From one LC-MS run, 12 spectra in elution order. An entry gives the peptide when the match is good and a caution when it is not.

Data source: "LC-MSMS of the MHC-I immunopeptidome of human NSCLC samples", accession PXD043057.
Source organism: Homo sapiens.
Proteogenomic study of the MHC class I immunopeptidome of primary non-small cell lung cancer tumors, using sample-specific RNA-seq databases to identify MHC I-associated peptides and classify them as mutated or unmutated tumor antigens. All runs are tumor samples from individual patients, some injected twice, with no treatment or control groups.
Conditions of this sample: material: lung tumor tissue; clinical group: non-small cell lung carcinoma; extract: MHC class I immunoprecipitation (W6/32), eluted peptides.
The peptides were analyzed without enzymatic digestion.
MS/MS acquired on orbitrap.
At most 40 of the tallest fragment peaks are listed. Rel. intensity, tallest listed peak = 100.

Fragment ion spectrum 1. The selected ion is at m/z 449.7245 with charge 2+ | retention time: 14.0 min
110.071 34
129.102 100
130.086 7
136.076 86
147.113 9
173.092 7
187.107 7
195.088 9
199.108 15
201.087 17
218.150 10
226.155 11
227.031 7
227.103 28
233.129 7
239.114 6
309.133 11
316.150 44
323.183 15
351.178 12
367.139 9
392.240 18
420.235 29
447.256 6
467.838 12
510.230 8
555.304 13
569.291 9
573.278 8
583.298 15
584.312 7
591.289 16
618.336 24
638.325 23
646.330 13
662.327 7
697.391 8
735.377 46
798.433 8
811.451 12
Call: YPKGHPEA
Estimated confidence: very likely, 90%
Molecular formula: C41H59N11O12
Precursor error: -0.0 ppm
Bonds covered: 4 of 7
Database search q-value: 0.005
Protein: Methylenetetrahydrofolate reductase (NADPH) (MTHFR, P42898)
Taxon: Homo sapiens
Peak labels:
ion	m/z
immonium H	110.071
immonium Y	136.076
y(2)-18	201.087
a(2)	233.129
y(3)	316.150
int. KGH	323.183
int. PKGH	420.235
y(5)	510.230
a(5)	555.304
b(5)	583.298
y(6)	638.325
int. PKGHPE	646.330
y(7)	735.377

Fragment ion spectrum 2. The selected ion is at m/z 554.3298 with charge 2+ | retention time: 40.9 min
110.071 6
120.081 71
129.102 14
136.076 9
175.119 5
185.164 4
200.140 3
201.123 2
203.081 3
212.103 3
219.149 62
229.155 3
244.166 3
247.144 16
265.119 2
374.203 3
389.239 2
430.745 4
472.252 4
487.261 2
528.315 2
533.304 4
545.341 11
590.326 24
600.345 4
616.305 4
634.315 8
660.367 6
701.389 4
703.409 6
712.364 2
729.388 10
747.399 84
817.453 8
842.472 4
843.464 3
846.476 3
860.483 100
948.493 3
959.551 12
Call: not identified
Some peaks fit a peptide that may have been co-isolated: FVISDRKEL [z=2] - b(2) 247.144, y(3) 389.239, y(4) 545.341, y(5) 660.367, y(6) 747.399, y(7) 860.483, y(8) 959.551

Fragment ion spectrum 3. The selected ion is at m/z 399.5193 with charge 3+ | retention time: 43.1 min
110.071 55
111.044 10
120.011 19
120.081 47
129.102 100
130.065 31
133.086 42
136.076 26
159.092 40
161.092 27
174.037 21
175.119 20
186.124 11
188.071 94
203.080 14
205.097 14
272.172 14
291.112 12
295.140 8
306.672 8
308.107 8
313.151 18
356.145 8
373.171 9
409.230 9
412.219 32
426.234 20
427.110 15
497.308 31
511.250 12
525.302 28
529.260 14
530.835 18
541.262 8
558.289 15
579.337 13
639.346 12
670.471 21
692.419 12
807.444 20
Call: KEDGKDSEFAA
Estimated confidence: very likely, 85%
Close rivals: something else [long shot, 15%]
Molecular formula: C50H77N13O21
Precursor error: +0.3 ppm
Bonds covered: 3 of 10
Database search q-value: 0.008
Protein: Transcriptional adapter 2-beta (TADA2B, Q86TJ2)
Taxon: Homo sapiens
Peak labels:
ion	m/z
immonium F	120.081
y(2)	161.092
b(3)-17	356.145
b(3)	373.171
b(5)-17	541.262
b(5)	558.289

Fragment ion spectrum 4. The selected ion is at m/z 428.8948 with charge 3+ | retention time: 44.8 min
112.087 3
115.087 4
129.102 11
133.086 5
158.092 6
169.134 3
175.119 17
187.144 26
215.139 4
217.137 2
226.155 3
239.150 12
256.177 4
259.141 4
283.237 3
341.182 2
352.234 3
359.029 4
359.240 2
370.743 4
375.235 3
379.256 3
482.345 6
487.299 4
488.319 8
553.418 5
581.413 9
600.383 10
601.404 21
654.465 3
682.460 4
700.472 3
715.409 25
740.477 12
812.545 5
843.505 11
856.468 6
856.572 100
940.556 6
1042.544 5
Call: not identified
Some peaks fit a peptide that may have been co-isolated: TIMPKDIQLAR [z=3] - y(1) 175.119, b(2) 215.139, y(3) 359.240, y(4) 487.299, y(5) 600.383, y(6) 715.409, y(7) 843.505, y(8) 940.556

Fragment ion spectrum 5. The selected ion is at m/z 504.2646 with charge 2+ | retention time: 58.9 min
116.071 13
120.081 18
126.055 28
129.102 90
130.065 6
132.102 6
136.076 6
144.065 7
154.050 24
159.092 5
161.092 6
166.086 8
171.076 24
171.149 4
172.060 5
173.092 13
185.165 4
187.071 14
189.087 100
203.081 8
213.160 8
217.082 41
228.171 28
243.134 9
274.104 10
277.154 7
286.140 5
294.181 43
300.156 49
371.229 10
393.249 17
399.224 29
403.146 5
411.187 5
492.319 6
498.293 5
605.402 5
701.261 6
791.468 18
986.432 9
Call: STPPMTVFK
Estimated confidence: likely, 65%
Close rivals: something else [long shot, 35%]
Peak labels:
ion	m/z
immonium F	120.081
y(1)-18	129.102
a(2)	161.092
b(2)-18	171.076
b(2)	189.087
y(2)-17	277.154
b(3)	286.140
y(2)	294.181
y(3)	393.249
Another precursor seems to contribute: SEGELVVKF [z=2] - y(1) 166.086, b(2) 217.082, b(3) 274.104, b(4) 403.146, y(4) 492.319, y(5) 605.402, y(7) 791.468

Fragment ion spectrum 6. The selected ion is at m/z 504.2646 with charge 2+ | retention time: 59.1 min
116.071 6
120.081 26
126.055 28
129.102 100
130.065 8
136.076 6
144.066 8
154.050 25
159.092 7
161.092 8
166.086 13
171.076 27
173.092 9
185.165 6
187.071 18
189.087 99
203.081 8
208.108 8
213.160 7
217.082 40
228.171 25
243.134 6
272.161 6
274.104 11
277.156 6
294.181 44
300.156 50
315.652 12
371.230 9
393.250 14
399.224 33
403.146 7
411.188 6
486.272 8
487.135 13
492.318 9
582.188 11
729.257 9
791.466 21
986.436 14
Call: STPPMTVFK
Estimated confidence: toss-up, 55%
Close rivals: something else [toss-up, 45%]
Peak labels:
ion	m/z
immonium F	120.081
y(1)-18	129.102
a(2)	161.092
b(2)-18	171.076
b(2)	189.087
y(2)-17	277.156
y(2)	294.181
y(3)	393.250
Another precursor seems to contribute: SEGELVVKF [z=2] - y(1) 166.086, b(2) 217.082, b(3) 274.104, b(4) 403.146, y(4) 492.318, y(7) 791.466

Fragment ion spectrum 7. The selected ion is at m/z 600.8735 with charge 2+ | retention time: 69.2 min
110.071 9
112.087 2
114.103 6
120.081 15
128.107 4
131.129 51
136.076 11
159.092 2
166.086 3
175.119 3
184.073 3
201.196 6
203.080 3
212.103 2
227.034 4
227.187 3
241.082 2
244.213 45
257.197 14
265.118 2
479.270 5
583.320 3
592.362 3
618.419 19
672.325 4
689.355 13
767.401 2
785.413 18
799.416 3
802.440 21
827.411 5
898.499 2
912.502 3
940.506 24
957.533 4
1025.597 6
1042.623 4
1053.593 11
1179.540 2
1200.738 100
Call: no reliable match

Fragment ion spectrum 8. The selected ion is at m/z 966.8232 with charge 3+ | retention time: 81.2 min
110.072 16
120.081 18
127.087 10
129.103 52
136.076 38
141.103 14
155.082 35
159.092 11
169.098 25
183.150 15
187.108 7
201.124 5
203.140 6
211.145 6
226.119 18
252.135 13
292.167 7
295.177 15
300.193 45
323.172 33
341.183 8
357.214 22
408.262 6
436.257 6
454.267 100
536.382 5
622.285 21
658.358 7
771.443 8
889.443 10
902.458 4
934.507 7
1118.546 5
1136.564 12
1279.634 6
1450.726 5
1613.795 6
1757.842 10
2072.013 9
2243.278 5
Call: not identified

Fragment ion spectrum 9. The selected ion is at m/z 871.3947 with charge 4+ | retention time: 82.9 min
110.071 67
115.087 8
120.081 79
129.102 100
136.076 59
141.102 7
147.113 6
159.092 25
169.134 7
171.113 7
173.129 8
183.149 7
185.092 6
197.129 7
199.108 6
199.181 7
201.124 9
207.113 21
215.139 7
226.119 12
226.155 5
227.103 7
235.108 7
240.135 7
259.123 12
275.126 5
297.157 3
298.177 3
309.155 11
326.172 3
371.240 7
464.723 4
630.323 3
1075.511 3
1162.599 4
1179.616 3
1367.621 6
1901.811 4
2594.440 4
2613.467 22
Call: unidentified

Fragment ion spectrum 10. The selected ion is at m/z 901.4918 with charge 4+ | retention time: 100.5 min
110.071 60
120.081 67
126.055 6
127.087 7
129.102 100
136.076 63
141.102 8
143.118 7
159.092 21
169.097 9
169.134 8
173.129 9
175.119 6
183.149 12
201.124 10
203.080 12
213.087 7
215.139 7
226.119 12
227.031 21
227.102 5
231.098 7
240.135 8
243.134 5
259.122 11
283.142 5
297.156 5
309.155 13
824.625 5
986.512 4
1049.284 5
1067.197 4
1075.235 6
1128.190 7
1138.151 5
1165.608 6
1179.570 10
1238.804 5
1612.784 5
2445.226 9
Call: unassigned

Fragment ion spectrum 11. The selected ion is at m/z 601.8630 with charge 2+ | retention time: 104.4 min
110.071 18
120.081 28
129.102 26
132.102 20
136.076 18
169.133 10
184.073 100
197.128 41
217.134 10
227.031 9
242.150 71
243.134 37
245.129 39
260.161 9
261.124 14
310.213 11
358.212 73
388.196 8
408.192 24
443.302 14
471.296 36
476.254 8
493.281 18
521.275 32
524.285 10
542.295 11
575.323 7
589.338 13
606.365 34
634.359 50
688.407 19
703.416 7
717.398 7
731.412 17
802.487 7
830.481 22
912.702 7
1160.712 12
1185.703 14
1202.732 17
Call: YPFLLPVIQL
Estimated confidence: near certain, 99%
Molecular formula: C62H95N11O13
Precursor error: +0.3 ppm
Bonds covered: 8 of 9
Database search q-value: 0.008
Protein: Importin-11 (IPO11, Q9UI26)
Taxon: Homo sapiens
Peak labels:
ion	m/z
immonium F	120.081
y(1)	132.102
immonium Y	136.076
y(2)-18	242.150
y(2)-17	243.134
y(2)	260.161
b(2)	261.124
int. LPV	310.213
int. PFL	358.212
b(3)	408.192
int. PFLL	471.296
a(4)	493.281
b(4)	521.275
a(5)	606.365
b(5)	634.359
a(6)	703.416
b(6)	731.412
a(7)	802.487
b(7)	830.481

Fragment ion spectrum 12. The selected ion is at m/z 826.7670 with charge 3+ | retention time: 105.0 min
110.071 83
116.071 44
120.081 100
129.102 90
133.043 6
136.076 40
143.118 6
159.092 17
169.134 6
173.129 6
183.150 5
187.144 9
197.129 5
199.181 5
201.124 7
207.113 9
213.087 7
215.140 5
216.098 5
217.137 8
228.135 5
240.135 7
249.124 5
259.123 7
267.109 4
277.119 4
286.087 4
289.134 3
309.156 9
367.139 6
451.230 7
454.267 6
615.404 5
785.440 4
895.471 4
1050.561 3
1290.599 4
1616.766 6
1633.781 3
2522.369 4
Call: unassigned